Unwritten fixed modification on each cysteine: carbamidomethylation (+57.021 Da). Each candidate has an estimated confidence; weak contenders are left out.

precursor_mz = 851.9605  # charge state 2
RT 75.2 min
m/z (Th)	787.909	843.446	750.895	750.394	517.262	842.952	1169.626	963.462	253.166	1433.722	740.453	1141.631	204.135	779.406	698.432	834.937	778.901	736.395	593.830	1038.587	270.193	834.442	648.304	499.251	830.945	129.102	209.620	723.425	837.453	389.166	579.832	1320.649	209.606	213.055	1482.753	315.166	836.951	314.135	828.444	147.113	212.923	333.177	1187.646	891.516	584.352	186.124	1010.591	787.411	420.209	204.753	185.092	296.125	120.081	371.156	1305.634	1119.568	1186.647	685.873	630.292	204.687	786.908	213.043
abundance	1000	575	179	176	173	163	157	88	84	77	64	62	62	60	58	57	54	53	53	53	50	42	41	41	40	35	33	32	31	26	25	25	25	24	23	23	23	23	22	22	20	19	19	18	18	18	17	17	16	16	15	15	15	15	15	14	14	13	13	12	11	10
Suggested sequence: LRLSNRPAFMPSEGK, 0.50; LRISNRPAFMPSEGK, 0.50
Measured neutral mass: 1701.906 Da
Assigned peaks for the leading candidate: immonium F at 120.081, y1-H2O at 129.102, y1 at 147.113, int. PS at 185.092, y2-H2O at 186.124, y2 at 204.135, b2-NH3 at 253.166, b2 at 270.193, int. PSE-H2O at 296.125, int. PSE at 314.135, y3-H2O at 315.166, y3 at 333.177, int. PSEG at 371.156, y4 at 420.209, y5-H2O at 499.251, y5 at 517.262, b5 at 584.352, b10++ at 593.830, y6-H2O at 630.292, y6 at 648.304, b12++ at 685.873, b6-NH3 at 723.425, b6 at 740.453, b13++ at 750.394, b13++ 13C at 750.895, b14++ at 778.901, b14++ 13C at 779.406, y14-NH3++ at 786.908, y14-NH3++ 13C at 787.411, parent-H2O++ at 842.952, parent-NH3++ at 843.446, b8-NH3 at 891.516, y9 at 963.462, b9-NH3 at 1038.587, y10 at 1119.568, b10-NH3 at 1169.626, b10 at 1186.647, b10 13C at 1187.646, y12 at 1320.649, y13 at 1433.722, b13-NH3 at 1482.753

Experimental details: The analysed material came from Homo sapiens. Conditions of this sample: material: stimulated saliva; extract: LysC and trypsin digest; method: nano-LC C18 reversed phase, Q Exactive HF, top12 DDA HCD. Cleaved with trypsin. Precursors were fragmented using HCD.